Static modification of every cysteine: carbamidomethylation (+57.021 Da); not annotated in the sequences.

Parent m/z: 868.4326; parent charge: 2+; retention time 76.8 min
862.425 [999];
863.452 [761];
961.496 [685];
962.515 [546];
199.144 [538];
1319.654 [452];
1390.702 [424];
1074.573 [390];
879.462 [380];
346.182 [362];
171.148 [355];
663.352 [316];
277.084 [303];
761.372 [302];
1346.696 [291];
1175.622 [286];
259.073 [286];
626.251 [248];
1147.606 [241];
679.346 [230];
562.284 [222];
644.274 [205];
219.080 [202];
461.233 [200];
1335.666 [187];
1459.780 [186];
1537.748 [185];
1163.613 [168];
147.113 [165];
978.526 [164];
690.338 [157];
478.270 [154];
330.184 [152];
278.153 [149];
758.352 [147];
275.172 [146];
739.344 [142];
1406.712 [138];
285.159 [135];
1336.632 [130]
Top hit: VVM(+15.99)AGDGQVSLGQTVMK - tentative, 55%; alternatively VVMAGDGQVSLGQTVM(+15.99)K - doubtful, 30%
Peaks accounted for for the first candidate: 863.452 y8; 962.515 y9; 199.144 b2; 1319.654 y13; 1390.702 y14; 346.182 b3; 171.148 a2; 663.352 y6; 1147.606 y11; 1537.748 y15; 147.113 y1; 478.270 y4; 278.153 y2
Apparently also in the isolation window: EM(+15.99)LGNTLVTAQTGEAGK/2 at m/z 868.43, with 275.172 y3; 277.084 b2; 461.233 y5; 562.284 y6; 690.338 y7; 862.425 y9; 961.496 y10; 1074.573 y11; 1175.622 y12; 1346.696 y14; 1459.780 y15

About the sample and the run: Digestion protease: trypsin. Precursors were fragmented using HCD; instrument: Orbitrap Exploris 480.